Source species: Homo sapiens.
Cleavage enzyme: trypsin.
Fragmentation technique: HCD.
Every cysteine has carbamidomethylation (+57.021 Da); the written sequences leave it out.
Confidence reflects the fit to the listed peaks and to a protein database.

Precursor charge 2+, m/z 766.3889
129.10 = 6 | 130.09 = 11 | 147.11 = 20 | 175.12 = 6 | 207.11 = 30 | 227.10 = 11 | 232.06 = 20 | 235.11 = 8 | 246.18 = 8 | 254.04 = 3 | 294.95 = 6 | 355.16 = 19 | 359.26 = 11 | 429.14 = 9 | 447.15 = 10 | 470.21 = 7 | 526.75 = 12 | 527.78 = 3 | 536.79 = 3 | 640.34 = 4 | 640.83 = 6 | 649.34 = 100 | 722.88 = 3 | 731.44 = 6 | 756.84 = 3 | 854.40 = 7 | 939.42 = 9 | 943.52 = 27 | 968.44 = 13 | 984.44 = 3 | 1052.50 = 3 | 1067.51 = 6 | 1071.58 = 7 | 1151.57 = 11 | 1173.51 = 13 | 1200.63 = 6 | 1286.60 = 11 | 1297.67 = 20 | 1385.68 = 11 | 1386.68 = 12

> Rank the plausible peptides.
1. SFPEQPDRTDLVK: 0.99

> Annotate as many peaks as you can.
147.11 is y1+, 246.18 is y2+, 359.26 is y3+, 731.44 is y6+, 943.52 is y8+, 1071.58 is y9+, 1297.67 is y11+, 649.34 is y11++, 722.88 is y12++, 235.11 is b2+, 1173.51 is b10+, 1286.60 is b11+, 1385.68 is b12+, 129.10 is y1-H2O+, 130.09 is y1-NH3+, 527.78 is y9-NH3++, 640.83 is y11-NH3++, 207.11 is a2+, 227.10 is internal PE, 355.16 is internal PEQ, 1386.68 is b12+ M+1

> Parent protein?
DEP domain-containing protein 7 (DEPDC7, Q96QD5), residues 287 to 299.

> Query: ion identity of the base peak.
m/z 649.34, ion y11++, the last 11 residues (PEQPDRTDLVK), charge 2+.

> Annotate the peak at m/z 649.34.
The ion y11++ accounts for m/z 649.34: the last 11 residues (PEQPDRTDLVK), charge 2+.